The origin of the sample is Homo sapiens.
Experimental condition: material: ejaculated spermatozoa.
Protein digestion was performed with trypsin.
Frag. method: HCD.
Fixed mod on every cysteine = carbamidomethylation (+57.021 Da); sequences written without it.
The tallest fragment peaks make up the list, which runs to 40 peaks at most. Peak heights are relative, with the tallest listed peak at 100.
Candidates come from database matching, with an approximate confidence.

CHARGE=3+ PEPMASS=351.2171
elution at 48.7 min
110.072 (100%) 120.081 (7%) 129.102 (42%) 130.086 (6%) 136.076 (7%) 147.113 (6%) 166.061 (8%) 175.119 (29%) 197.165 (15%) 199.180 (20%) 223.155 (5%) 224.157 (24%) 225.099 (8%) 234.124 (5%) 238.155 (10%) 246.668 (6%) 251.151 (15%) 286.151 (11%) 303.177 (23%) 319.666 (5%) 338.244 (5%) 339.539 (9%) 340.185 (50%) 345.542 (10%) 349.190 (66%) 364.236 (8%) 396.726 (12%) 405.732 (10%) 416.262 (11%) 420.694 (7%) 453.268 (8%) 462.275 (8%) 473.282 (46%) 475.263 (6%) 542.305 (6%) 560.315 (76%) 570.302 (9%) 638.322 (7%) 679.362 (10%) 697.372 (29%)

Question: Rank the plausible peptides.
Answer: KLIHSGIQR
Confidence in the match: almost certain, 99%
Alternative assignments: n/a

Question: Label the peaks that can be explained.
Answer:
175.119,y(1)+
303.177,y(2)+
416.262,y(3)+
473.282,y(4)+
560.315,y(5)+
697.372,y(6)+
349.190,y(6)++
405.732,y(7)++
462.275,y(8)++
246.668,b(4)++
286.151,y(2)-NH3+
542.305,y(5)-H2O+
679.362,y(6)-H2O+
340.185,y(6)-H2O++
396.726,y(7)-H2O++
453.268,y(8)-H2O++
338.244,b(3)-NH3+
238.155,b(4)-NH3++
345.542,precursor-NH3+++
223.155,int IH-CO
225.099,int HS
251.151,int IH
364.236,int LIH
110.072,H immonium

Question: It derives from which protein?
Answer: Protein FAM170A (FAM170A, A1A519), residues 66 to 74.

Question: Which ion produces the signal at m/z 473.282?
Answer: The signal at m/z 473.282 is annotated y(4)+: the last 4 residues (GIQR), charge 1+.